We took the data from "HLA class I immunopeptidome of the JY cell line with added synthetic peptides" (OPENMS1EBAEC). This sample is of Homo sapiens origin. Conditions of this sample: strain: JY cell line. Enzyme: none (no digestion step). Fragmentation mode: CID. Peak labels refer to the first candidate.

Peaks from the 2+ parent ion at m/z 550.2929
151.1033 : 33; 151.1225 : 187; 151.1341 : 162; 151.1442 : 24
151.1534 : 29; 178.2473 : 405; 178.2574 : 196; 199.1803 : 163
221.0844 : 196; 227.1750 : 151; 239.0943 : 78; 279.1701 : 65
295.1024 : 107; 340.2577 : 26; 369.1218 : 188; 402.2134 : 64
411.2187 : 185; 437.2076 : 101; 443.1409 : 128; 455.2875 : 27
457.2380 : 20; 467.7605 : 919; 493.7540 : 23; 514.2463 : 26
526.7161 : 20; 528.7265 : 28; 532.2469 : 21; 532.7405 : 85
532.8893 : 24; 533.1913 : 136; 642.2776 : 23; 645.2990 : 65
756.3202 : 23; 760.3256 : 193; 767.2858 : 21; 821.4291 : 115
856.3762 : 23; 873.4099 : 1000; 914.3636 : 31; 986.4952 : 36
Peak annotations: y3 +FHV at 402.2134, y5 +NE at 645.2990, y6 +D at 760.3256, y7 +L at 873.4099, y7²⁺ at 437.2076, y8 +L at 986.4952, y8²⁺ at 493.7540, b2 +IL at 227.1750, b3 +L at 340.2577, b4 +D at 455.2875, y7-NH3 at 856.3762, a2 at 199.1803
Ranking:
#1 ILLDNEFHV - 95%
Intensity explained: 35%
Protein: Receptor-interacting serine/threonine-protein kinase 2 (RIPK2, O43353)
Organism: Homo sapiens
Neutral mass: 1098.571 Da
Residues whose order the peaks leave open: N5-E6, F7-V9